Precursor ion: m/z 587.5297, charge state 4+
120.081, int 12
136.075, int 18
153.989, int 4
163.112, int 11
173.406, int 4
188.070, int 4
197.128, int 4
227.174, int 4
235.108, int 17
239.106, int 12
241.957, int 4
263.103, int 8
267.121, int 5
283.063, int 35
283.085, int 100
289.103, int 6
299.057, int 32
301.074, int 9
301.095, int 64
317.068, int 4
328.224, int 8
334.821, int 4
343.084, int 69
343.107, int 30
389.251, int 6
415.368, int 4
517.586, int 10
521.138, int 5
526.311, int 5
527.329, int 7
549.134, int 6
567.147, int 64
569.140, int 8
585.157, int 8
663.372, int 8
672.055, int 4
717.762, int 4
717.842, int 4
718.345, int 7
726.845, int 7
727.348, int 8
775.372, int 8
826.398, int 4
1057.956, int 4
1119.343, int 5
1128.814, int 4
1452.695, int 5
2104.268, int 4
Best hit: DFYLATSPPDSFLDDHHLTR (0.90)
Modified residues: none
Formula: C106H151N27O34
Calculated mass: 2346.0917 Da
Precursor error: -0.8 ppm
Share of listed intensity explained: 17%
Source protein: 5'-AMP-activated protein kinase catalytic subunit alpha-1 (PRKAA1, Q13131)
Protein's organism: Homo sapiens
Measured neutral mass: 2346.090 Da
Order not shown by the fragments: D1-F2, Y3-S7, P9-D15, L18-R20
Marked peaks:
m/z 136.075: immonium Y
m/z 235.108: a2
m/z 120.081: immonium F
m/z 663.372: y5
m/z 263.103: b2
m/z 727.348: y12^2+ 13C
m/z 775.372: y13^2+
m/z 726.845: y12^2+
m/z 718.345: y12-17^2+
m/z 389.251: y3
m/z 1452.695: y12
m/z 526.311: y4
m/z 717.842: y12-18^2+

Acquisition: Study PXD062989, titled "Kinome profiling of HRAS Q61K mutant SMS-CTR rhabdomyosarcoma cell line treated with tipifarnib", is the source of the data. Origin (species): Homo sapiens. The digest was prepared with trypsin. MS2 spectra: HCD, acquired on Q Exactive HF.